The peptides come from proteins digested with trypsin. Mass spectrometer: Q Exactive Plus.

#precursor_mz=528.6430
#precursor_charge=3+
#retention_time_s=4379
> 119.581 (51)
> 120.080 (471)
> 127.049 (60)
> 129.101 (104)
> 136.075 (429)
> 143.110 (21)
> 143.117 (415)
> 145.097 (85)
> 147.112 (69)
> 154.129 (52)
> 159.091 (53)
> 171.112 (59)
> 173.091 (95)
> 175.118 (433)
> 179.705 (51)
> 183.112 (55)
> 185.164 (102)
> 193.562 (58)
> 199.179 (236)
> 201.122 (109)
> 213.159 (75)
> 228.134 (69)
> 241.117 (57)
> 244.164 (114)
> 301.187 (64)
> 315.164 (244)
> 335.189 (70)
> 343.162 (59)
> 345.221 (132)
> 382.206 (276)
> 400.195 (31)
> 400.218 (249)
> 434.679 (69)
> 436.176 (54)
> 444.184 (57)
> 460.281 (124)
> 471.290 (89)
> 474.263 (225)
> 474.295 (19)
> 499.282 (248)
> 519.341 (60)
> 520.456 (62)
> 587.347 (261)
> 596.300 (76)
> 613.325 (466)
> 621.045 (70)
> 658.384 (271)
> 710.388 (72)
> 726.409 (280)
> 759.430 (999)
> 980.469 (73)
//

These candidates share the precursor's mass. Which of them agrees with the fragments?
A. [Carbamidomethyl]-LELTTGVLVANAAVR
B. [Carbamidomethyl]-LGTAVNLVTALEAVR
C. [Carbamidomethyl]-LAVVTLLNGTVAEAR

Option B. The counts of b and y ions that match are 3 for A, 12 for B and 2 for C.

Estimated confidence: strong, 90%
Explained peaks: y1 (175.12), y3 (345.22), y4 (474.26), y5 (587.35), y6 (658.38), y7 (759.43), b1 (171.11), b2 (228.13), b4 (400.22), b5 (499.28), b6 (613.33), b7 (726.41), b4-H2O (382.21), b6-NH3 (596.30), a1 (143.12), a3 (301.19), a5 (471.29), internal TA-CO (145.10), internal TA (173.09), internal VT-H2O (183.11), internal LV-CO (185.16), internal VT (201.12), internal LV (213.16)